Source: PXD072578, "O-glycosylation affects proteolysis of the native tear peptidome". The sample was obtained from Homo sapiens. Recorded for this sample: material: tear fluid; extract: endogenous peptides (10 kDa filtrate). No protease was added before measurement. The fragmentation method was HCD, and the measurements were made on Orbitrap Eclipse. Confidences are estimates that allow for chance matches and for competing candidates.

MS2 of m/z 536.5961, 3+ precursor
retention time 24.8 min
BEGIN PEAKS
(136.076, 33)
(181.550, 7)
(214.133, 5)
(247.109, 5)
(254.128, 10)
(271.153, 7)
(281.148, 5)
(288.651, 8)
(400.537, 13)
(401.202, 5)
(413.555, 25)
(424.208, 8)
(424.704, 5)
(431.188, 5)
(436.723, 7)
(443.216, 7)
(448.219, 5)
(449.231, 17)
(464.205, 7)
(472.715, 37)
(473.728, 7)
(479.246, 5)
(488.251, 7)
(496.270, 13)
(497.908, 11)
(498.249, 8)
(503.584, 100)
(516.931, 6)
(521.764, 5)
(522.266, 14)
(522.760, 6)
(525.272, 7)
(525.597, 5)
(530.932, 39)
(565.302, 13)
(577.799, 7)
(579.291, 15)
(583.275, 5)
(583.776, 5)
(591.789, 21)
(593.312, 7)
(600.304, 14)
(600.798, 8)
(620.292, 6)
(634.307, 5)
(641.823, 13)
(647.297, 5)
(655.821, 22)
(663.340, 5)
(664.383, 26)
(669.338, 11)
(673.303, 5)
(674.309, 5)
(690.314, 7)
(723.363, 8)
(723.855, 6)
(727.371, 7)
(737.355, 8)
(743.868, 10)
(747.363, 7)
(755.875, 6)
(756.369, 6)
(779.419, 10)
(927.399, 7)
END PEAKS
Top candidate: NRC(cam)QNRDVRQYV
Confidence: confident, 99%
Modifications: carbamidomethylation on C3
Formula: C64H106N26O21S
Monoisotopic mass: 1606.7747 Da
Mass error: -5.1 ppm
Intensity explained: 39%
Bonds covered: 9 of 11
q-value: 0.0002
Protein match: Lysozyme C (LYZ, P61626)
Organism: Homo sapiens
Order taken from the database: N5-R6, Y11-V12
Fragment assignments: parent-NH3+++ at 530.932, b7++ at 472.715, imm. Y at 136.076, y5 at 664.383, b10-NH3++ at 655.821, b9-NH3++ at 591.789, b9++ at 600.304, y4 at 565.302, y10++ at 669.338, y6 at 779.419, b2-NH3 at 254.128, b11-NH3++ at 737.355, b7-NH3 at 927.399, y8++ at 525.272, b2 at 271.153, y11++ at 747.363, b7-NH3++ at 464.205, b3 at 431.188, y2 at 281.148